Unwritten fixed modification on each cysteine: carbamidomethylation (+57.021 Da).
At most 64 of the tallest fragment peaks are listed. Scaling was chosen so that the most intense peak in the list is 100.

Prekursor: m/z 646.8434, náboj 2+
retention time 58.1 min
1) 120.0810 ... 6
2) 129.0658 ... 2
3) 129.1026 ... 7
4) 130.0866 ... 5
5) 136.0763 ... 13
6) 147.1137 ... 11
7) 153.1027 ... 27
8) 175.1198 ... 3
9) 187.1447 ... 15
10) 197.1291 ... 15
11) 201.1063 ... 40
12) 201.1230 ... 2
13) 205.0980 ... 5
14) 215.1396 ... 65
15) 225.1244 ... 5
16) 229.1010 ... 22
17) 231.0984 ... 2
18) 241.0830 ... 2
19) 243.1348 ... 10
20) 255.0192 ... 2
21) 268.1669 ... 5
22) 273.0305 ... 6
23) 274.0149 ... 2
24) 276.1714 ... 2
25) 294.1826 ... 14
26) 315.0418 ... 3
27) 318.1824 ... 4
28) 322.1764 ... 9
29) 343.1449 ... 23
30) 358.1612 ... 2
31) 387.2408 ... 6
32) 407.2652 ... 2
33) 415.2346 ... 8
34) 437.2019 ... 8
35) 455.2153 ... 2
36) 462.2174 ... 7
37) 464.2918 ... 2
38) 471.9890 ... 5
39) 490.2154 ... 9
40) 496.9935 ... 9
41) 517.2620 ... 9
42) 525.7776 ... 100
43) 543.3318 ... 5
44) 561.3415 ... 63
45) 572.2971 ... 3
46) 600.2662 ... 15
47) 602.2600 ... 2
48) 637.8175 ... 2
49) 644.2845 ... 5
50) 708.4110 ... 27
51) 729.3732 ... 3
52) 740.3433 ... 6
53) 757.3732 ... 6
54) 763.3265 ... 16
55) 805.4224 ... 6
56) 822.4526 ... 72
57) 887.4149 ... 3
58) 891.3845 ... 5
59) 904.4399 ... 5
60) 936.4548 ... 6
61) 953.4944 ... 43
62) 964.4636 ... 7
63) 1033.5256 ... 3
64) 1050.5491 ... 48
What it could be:
#1 ELPMNFPGLFK (prob. 99%)
Modified residues: none
Chemical formula: C62H93N13O15S
Cleavages seen: 9 of 10
From protein: Protein THEMIS (THEMIS, Q8N1K5)
Protein positions: 77-87
Species: Homo sapiens
Precursor neutral mass: 1291.672 Da
Peak assignments:
120.0810: F immonium
129.1026: y1-H2O
130.0866: y1-NH3
147.1137: y1
201.1063: PM-CO internal
215.1396: a2
225.1244: b2-H2O
229.1010: PM internal
243.1348: b2
268.1669: PGL internal
276.1714: y2-H2O
294.1826: y2
318.1824: GLF internal
322.1764: b3-H2O
343.1449: PMN internal
407.2652: y3
415.2346: FPGL internal
464.2918: y4
490.2154: PMNF internal
517.2620: y9-NH3²⁺
525.7776: y9²⁺
561.3415: y5
644.2845: PMNFPG internal
708.4110: y6
805.4224: y7-NH3
822.4526: y7
953.4944: y8
1033.5256: y9-NH3
1050.5491: y9

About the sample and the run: The sample under study is from Homo sapiens. Fragmentation was carried out by HCD.